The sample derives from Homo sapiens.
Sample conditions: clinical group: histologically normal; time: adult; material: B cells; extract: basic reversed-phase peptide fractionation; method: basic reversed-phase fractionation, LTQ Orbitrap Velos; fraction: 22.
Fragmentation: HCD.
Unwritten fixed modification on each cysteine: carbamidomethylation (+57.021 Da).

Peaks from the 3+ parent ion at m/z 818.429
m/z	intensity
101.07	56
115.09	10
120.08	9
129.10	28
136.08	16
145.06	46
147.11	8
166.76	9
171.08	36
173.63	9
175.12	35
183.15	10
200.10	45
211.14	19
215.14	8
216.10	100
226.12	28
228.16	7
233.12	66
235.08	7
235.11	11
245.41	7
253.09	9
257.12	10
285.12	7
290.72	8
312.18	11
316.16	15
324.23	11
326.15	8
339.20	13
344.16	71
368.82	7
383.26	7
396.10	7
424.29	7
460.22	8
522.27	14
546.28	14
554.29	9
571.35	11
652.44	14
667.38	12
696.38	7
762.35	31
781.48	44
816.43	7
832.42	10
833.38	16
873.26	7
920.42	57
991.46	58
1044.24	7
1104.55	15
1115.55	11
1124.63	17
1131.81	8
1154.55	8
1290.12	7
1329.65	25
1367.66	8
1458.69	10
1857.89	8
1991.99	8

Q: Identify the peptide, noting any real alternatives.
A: SGAQPILSKLEPQIASASEYAHR 0.99

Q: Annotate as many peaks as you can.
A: 101.07: Imm-Q | 136.08: Imm-Y | 145.06: b2 | 175.12: y1 | 183.15: int. PI-CO | 200.10: int. AQ | 211.14: int. PI | 216.10: b3 | 226.12: int. QP | 235.11: int. YA | 257.12: int. GAQ | 312.18: y2 | 316.16: a4 | 324.23: int. PIL | 326.15: b4-H2O | 339.20: int. QPI | 344.16: b4 | 546.28: y4 | 554.29: b6 | 652.44: int. PILSKL | 667.38: b7 | 762.35: y6 | 833.38: y7 | 920.42: y8 | 991.46: y9 | 1104.55: y10 | 1124.63: b11 | 1329.65: y12 | 1458.69: y13

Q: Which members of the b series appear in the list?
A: b2, b3, b4, b6, b7 and b11.

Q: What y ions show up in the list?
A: y1, y2, y4, y6, y7, y8, y9, y10, y12 and y13.

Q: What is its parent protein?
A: Perilipin-3 (PLIN3, O60664), residues 76 to 98.